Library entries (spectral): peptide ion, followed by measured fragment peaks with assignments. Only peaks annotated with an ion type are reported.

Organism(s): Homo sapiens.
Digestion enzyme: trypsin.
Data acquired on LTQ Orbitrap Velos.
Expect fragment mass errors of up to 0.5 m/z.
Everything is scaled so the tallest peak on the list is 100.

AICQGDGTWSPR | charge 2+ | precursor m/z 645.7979
m/z: 272.09 Int.: 26 "y2"
m/z: 288.05 Int.: 4 "b3"
m/z: 359.12 Int.: 60 "y3"
m/z: 360.04 Int.: 10 "y3 13C"
m/z: 416.11 Int.: 8 "b4"
m/z: 417.00 Int.: 2 "b4 13C"
m/z: 456.14 Int.: 2 "b5-NH3"
m/z: 473.15 Int.: 5 "b5"
m/z: 493.16 Int.: 4 "y9-H2O(2+)"
m/z: 502.32 Int.: 16 "y9(2+)"
m/z: 544.70 Int.: 11 "y10-H2O(2+)"
m/z: 545.24 Int.: 38 "y4"
m/z: 546.11 Int.: 8 "y4 13C"
m/z: 553.85 Int.: 100 "y10(2+)"
m/z: 571.16 Int.: 2 "b6-NH3"
m/z: 588.17 Int.: 14 "b6"
m/z: 589.13 Int.: 4 "b6 13C"
m/z: 610.16 Int.: 3 "y11(2+)"
m/z: 636.84 Int.: 48 "p-H2O(2+)"
m/z: 703.28 Int.: 21 "y6"
m/z: 704.24 Int.: 8 "y6 13C"
m/z: 728.20 Int.: 6 "b8-H2O"
m/z: 746.23 Int.: 12 "b8"
m/z: 747.19 Int.: 4 "b8 13C"
m/z: 818.28 Int.: 14 "y7"
m/z: 819.24 Int.: 6 "y7 13C"
m/z: 857.28 Int.: 3 "y8-H2O"
m/z: 875.33 Int.: 35 "y8"
m/z: 876.30 Int.: 15 "y8 13C"
m/z: 914.32 Int.: 18 "b9-H2O"
m/z: 932.29 Int.: 32 "b9"
m/z: 933.26 Int.: 16 "b9 13C"
m/z: 1001.33 Int.: 11 "b10-H2O"
m/z: 1003.37 Int.: 11 "y9"
m/z: 1004.34 Int.: 4 "y9 13C"
m/z: 1019.30 Int.: 24 "b10"
m/z: 1020.27 Int.: 12 "b10 13C"
m/z: 1089.36 Int.: 3 "y10-NH3"
m/z: 1106.36 Int.: 32 "y10"
m/z: 1107.33 Int.: 16 "y10 13C"
Est. probability: 99%